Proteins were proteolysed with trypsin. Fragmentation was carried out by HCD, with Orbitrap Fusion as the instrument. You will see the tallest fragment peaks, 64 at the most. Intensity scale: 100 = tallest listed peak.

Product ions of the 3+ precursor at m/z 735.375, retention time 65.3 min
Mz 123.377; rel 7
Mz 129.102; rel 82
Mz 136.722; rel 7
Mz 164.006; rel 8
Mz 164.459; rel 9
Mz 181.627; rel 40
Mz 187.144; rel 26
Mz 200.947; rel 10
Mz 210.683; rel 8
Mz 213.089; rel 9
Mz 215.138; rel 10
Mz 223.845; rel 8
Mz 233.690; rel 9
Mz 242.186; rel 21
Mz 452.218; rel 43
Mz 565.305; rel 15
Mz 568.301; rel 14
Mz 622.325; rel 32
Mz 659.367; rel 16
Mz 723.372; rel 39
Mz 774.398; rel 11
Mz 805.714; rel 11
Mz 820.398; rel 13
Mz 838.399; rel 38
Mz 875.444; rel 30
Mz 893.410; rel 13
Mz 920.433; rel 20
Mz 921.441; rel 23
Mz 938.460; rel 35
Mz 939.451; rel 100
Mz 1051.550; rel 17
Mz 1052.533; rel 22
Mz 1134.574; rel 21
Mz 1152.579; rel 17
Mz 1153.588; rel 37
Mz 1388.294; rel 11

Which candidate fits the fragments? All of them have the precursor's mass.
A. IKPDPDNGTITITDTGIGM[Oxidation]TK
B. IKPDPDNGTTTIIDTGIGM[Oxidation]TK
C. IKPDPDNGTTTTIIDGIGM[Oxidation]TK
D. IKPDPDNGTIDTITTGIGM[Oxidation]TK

Selected: A, IKPDPDNGTITITDTGIGM[Oxidation]TK.

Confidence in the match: 99%
Peak identities: 129.102 [y1-18] | 187.144 [internal-TI-28] | 213.089 [internal-PD] | 215.138 [internal-TI] | 242.186 [b2] | 452.218 [y4] | 565.305 [y5] | 622.325 [y6] | 723.372 [y7] | 774.398 [y8-64] | 838.399 [y8] | 875.444 [y9-64] | 921.441 [b9-17] | 938.460 [b9] | 939.451 [y9] | 1051.550 [b10] | 1052.533 [y10] | 1134.574 [b11-18] | 1152.579 [b11] | 1153.588 [y11]